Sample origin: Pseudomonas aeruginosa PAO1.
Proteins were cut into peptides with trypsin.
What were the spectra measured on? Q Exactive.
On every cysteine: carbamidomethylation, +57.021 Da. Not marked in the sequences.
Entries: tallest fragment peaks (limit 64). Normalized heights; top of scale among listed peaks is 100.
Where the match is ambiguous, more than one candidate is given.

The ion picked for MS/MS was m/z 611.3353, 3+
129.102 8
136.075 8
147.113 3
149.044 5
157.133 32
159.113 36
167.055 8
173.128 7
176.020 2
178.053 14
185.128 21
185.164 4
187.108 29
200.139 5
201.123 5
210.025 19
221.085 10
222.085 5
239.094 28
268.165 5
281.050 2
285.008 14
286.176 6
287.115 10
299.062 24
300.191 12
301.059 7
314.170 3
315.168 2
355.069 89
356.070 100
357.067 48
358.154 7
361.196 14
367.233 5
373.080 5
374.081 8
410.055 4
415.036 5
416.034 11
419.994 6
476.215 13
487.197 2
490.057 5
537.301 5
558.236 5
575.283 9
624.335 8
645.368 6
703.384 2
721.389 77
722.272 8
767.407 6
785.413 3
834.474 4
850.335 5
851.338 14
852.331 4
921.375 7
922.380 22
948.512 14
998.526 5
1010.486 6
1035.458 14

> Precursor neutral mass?
1830.984 Da, found by subtracting 1.00728 from the m/z and multiplying the difference by 3.

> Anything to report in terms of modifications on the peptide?
No, none.

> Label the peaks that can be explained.
mz,ion
147.113,y1+ +K
537.301,y4+ +YQV
624.335,y5+ +S
721.389,y6+ +P
361.196,y6++
834.474,y7+ +I
948.512,y8+ +N
185.128,b2+ +AI
286.176,b3+ +T
785.413,b8+
998.526,b10+ +VN
129.102,y1-H2O+
268.165,b3-H2O+
367.233,b4-H2O+
767.407,b8-H2O+
157.133,a2+
315.168,internal-TVN
476.215,internal-PSYQ
575.283,internal-PSYQV
136.075,Y immonium

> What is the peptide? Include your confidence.
AITVNGQTVNIPSYQVK
Match probability: 0.99
Another precursor seems to contribute: SVLAEYAEAHM/2 at m/z 610.78, with b2+ 187.108, y2+ 287.115, b3+ 300.191, y3+ 358.154, y4+ 487.197, y5+ 558.236, y7+ 850.335, y8+ 921.375